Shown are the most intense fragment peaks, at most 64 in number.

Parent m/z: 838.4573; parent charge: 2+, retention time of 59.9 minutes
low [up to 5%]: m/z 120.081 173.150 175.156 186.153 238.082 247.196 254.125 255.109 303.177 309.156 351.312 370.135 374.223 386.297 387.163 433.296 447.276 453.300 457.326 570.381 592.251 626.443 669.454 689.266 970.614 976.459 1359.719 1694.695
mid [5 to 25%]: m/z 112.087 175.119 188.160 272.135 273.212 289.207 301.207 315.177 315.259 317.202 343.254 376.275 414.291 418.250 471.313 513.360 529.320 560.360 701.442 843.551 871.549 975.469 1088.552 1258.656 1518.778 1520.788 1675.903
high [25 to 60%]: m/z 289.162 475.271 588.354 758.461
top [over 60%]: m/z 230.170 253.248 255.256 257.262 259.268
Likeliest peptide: (tmt)-STGIIGIVNGMDNR, probability 0.99
Calculated monoisotopic mass: 1674.8926 Da; Precursor mass error: +4.4 ppm; Measured neutral mass: 1674.900 Da; Residues the ladder does not order: G10-D12
Peak identities: immonium R-NH3 at 112.087, y(1) at 175.119, intact tag at 230.170, y(2)-NH3 at 272.135, y(2) at 289.162, a(1) at 289.207, b(1) at 317.202, y(3)-NH3 at 387.163, b(2) at 418.250, a(3) at 447.276, b(3) at 475.271, a(4) at 560.360, b(4) at 588.354, y(5) at 592.251, y(6)-NH3 at 689.266, b(5) at 701.442, b(6) at 758.461, a(7) at 843.551, b(7) at 871.549, b(8) at 970.614, y(9) at 975.469, y(10) at 1088.552, y(12) at 1258.656, p at 1675.903

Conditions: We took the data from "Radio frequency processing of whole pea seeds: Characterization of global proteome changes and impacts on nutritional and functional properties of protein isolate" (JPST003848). Origin (species): Lathyrus oleraceus subsp. oleraceus. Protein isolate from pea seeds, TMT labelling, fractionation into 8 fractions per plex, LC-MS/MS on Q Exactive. Experimental condition: material: seed protein isolate. The peptides come from proteins digested with trypsin. The experiment used Q Exactive as its mass spectrometer.